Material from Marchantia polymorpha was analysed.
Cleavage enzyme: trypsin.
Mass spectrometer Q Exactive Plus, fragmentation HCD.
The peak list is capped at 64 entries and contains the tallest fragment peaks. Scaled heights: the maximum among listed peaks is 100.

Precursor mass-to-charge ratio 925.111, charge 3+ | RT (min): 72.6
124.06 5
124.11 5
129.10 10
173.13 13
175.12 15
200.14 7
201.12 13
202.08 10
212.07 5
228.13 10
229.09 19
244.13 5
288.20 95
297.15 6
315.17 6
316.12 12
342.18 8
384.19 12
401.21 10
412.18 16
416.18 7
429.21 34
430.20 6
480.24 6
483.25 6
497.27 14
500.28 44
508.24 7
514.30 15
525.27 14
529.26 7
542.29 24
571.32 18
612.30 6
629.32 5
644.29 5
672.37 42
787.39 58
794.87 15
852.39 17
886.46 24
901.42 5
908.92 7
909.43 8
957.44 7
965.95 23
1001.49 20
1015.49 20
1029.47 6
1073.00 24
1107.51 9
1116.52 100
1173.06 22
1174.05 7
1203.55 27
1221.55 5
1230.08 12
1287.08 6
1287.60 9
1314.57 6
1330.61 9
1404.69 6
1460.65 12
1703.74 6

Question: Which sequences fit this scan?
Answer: LSNNLSDVNIDKEQSDDVDTAPDLR
ID confidence: very high

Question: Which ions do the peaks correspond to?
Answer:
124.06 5 ?
124.11 5 ?
129.10 10 ?
173.13 13 a2
175.12 15 y1
200.14 7 internal-NL-CO
201.12 13 b2
202.08 10 internal-SN
212.07 5 ?
228.13 10 internal-NL
229.09 19 internal-NN
244.13 5 internal-DK
288.20 95 y2
297.15 6 b3-H2O
315.17 6 b3
316.12 12 internal-SNN
342.18 8 internal-NNL
384.19 12 ?
401.21 10 a4
412.18 16 b4-NH3
416.18 7 internal-SDVN
429.21 34 b4
430.20 6 ?
480.24 6 ?
483.25 6 y4-NH3
497.27 14 ?
500.28 44 y4
508.24 7 ?
514.30 15 a5
525.27 14 b5-NH3
529.26 7 ?
542.29 24 b5
571.32 18 y5
612.30 6 b6-NH3
629.32 5 b6
644.29 5 ?
672.37 42 y6
787.39 58 y7
794.87 15 y14^2
852.39 17 y15^2
886.46 24 y8
901.42 5 ?
908.92 7 y16^2
909.43 8 y16^2 13C
957.44 7 y17-NH3^2
965.95 23 y17^2
1001.49 20 y9
1015.49 20 y18^2
1029.47 6 ?
1073.00 24 y19^2
1107.51 9 y20-H2O^2
1116.52 100 y10
1173.06 22 y21^2
1174.05 7 ?
1203.55 27 y11
1221.55 5 ?
1230.08 12 y22^2
1287.08 6 ?
1287.60 9 ?
1314.57 6 y12-NH3
1330.61 9 y24^2
1404.69 6 ?
1460.65 12 y13
1703.74 6 ?

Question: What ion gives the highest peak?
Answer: That's y10 at m/z 1116.52, in other words the last 10 residues (DDVDTAPDLR), charge 1+.